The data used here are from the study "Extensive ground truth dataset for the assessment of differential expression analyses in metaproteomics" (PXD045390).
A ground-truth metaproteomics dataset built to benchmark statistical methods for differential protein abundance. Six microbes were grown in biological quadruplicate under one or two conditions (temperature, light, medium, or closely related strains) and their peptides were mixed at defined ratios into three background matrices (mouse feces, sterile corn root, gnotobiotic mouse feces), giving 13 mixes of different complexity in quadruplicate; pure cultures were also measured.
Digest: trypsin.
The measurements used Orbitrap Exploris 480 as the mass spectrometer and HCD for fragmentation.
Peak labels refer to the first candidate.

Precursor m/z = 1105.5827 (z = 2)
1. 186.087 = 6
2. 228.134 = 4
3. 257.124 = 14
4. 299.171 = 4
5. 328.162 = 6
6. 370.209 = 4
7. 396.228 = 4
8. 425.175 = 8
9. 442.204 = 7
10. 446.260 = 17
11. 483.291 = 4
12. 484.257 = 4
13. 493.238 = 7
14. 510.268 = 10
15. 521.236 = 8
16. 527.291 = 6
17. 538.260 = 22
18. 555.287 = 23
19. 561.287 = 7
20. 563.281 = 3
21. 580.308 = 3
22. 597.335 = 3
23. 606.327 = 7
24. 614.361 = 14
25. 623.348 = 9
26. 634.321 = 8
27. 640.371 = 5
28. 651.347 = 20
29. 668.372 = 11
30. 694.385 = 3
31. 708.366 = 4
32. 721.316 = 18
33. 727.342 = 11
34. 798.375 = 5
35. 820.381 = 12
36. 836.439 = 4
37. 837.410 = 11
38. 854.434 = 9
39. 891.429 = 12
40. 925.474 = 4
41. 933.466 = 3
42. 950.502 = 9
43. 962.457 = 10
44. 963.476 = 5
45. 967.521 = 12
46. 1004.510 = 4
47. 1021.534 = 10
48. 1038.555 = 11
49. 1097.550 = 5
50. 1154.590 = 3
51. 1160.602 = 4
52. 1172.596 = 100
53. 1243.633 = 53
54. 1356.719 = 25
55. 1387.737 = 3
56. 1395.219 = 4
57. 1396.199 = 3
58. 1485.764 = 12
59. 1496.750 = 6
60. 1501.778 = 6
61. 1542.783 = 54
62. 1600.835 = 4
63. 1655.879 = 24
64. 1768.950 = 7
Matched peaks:
446.26  y4
561.29  y5
721.32  y6
820.38  y7
891.43  y8
962.46  y9
1172.60  y11
1243.63  y12
1356.72  y13
1485.76  y14
1542.78  y15
1655.88  y16
1768.95  y17
186.09  b2
257.12  b3
328.16  b4
442.20  b5
555.29  b6
668.37  b7
854.43  b9
967.52  b10
1038.56  b11
1154.59  y11-H2O
425.18  b5-NH3
538.26  b6-NH3
651.35  b7-NH3
708.37  b8-NH3
837.41  b9-NH3
950.50  b10-NH3
1021.53  b11-NH3
527.29  a6
228.13  internal NL
299.17  internal ANL
370.21  internal AANL
Possible sequences: {"ANAANLLGELAPLAAVC[+57.0215]DPTTK": "confident, 99%"}
PTMs: carbamidomethylation on C17
Theoretical neutral mass: 2209.1413 Da
Mass error: +4.3 ppm
Explained intensity: 77%
Bonds covered: 16 of 21
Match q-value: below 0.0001
Measured neutral mass: 2209.151 Da
Residues the ladder does not order: A1-N2, P12-L13, P19-K22